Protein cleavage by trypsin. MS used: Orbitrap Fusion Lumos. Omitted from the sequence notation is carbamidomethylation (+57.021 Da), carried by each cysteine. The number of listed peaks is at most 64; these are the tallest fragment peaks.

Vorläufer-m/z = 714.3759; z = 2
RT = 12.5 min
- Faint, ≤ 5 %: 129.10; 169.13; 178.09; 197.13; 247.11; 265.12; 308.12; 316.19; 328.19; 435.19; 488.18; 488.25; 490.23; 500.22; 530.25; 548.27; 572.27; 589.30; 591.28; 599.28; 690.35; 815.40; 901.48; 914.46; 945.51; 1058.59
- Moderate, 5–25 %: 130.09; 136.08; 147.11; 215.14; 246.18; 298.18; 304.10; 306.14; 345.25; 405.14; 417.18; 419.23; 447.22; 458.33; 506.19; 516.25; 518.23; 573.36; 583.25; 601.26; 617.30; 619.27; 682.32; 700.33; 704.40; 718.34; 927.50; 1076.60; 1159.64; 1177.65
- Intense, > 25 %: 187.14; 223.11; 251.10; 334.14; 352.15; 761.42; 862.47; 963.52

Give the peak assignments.
y1 +K 147.11 | y2 +V 246.18 | y3 +V 345.25 | y4 +L 458.33 | y5 +D 573.36 | y6 +M 704.40 | y7 +G 761.42 | y8 +T 862.47 | y9 +T 963.52 | y10 +L 1076.60 | y11 +T 1177.65 | b2 +SY 251.10 | b3 +T 352.15 | y1-H2O 129.10 | y1-NH3 130.09 | y9-H2O 945.51 | y10-H2O 1058.59 | y11-H2O 1159.64 | b3-H2O 334.14 | b4-H2O 447.22 | b5-H2O 548.27 | a2 223.11 | internal TL-CO 187.14 | internal TL-H2O 197.13 | internal TL 215.14 | internal YT-H2O 247.11 | internal YT 265.12 | internal TLT-H2O 298.18 | internal GMD 304.10 | internal TLT 316.19 | internal DLV 328.19 | internal TGMD 405.14 | internal GMDL 417.18 | imm. Y 136.08

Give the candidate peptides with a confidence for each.
SYTLTTGMDLVVK - very strong, 99%